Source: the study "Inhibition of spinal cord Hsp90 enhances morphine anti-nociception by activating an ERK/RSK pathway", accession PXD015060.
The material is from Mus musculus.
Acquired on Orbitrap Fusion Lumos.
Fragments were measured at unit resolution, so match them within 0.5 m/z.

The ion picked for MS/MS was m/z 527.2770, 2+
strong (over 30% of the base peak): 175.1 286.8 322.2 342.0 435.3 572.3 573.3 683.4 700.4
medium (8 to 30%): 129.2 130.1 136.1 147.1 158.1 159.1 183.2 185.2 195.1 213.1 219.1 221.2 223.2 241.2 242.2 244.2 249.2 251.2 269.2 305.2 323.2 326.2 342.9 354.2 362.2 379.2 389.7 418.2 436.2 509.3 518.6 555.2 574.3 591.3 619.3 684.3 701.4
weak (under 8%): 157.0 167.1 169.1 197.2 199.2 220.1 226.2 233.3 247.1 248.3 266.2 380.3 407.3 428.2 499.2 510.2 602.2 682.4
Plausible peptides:
* [Ammonia-loss]-QEIQHLFR (confidence 0.99)
Mods: ammonia loss on the N-terminus
Molecular formula: C48H72N14O13
Calculated mass: 1052.5403 Da
Explained intensity: 56%
Protein match: Dolichyl-diphosphooligosaccharide--protein glycosyltransferase subunit 2 (Rpn2, Q9DBG6)
Protein positions: 524-531
Species: Mus musculus
Order taken from the database: Q1-E2
Peak identities: y1-H2O = 157.0, y1-NH3 = 158.1, y1 = 175.1, a2 = 213.1, b2 = 241.2, y4^2 = 286.8, y2-NH3 = 305.2, y2 = 322.2, a3 = 326.2, b3 = 354.2, y6^2 = 407.3, y3-NH3 = 418.2, y3 = 435.3, y3 M+1 = 436.2, y4 = 572.3, y4 M+1 = 573.3, b5-NH3 = 602.2, b5 = 619.3, y5-H2O = 682.4, y5-NH3 = 683.4, y5-NH3 M+1 = 684.3, y5 = 700.4, y5 M+1 = 701.4